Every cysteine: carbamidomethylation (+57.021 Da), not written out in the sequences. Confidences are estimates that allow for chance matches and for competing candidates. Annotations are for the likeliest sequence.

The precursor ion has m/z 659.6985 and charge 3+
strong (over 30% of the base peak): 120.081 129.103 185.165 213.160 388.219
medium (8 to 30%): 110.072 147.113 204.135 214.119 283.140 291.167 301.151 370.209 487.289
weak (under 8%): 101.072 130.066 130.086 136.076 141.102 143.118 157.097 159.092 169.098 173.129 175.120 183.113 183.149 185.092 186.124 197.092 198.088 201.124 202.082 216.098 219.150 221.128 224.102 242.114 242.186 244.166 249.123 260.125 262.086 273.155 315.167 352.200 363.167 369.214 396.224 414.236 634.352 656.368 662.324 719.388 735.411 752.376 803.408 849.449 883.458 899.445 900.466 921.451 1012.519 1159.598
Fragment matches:
147.113,y1 +K
204.135,y2 +G
291.167,y3 +S
388.219,y4 +P
487.289,y5 +V
634.352,y6 +F
735.411,y7 +T
849.449,y8 +N
213.160,b2 +VI
129.103,y1-H2O
130.086,y1-NH3
186.124,y2-H2O
273.155,y3-H2O
370.209,y4-H2O
185.165,a2
157.097,int. PS-CO
173.129,int. SL-CO
183.113,int. SL-H2O
185.092,int. PS
198.088,int. NT-H2O
201.124,int. SL
202.082,int. NS
214.119,int. VN
216.098,int. NT
221.128,int. TF-CO
224.102,int. PSG-H2O
242.114,int. PSG
242.186,int. LK
249.123,int. TF
262.086,int. NM[+15.9949]
283.140,int. VNS-H2O
301.151,int. VNS
315.167,int. NSL
363.167,int. NTF
414.236,int. IVNS
120.081,immonium F
Best candidate: VIVNSLKNM[+15.9949]INTFVPSGK
Estimated confidence: very high, 99%
Could also be: nothing close
Theoretical neutral mass: 1976.0765 Da | Precursor error: -1.4 ppm | Bonds covered: 9 of 17 | Source protein: Acid ceramidase (ASAH1, Q13510) | Location: 75-92

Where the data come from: Organism: Homo sapiens. Experimental condition: material: peripheral blood mononuclear cells; treatment: inflammatory stimulation; extract: cytoplasmic protein fraction; method: Q Exactive, shotgun LC-MS/MS. enzyme=trypsin. Fragment ions were generated by HCD.